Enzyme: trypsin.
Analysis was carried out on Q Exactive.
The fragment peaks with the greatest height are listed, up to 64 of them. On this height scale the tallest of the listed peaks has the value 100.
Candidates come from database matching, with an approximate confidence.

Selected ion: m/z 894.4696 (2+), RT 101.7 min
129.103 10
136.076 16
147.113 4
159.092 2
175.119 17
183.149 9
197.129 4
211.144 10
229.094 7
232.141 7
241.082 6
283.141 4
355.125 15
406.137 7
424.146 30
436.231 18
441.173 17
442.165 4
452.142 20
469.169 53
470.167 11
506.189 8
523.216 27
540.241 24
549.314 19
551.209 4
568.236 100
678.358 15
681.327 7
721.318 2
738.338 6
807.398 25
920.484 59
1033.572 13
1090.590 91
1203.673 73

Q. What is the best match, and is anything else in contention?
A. QENNVLGILEELGFGR
ID confidence: near certain

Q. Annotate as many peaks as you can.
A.
* 568.236 = b5-NH3
* 1090.590 = y10
* 1203.673 = y11
* 920.484 = y8
* 469.169 = b4-NH3
* 807.398 = y7
* 549.314 = y5
* 436.231 = y4
* 175.119 = y1
* 355.125 = b3-NH3
* 678.358 = y6
* 1033.572 = y9
* 232.141 = y2
* 681.327 = b6-NH3
* 229.094 = int NN
* 241.082 = b2-NH3
* 738.338 = b7-NH3

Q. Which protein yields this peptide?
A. Uncharacterized protein F4M15.4 (F4M15.4, Q9C6T6), residues 389 to 404; number of other genes with the same peptide: 4.

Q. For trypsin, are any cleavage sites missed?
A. Zero missed sites.

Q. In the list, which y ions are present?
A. y1, y2, y4, y5, y6, y7, y8, y9, y10 and y11.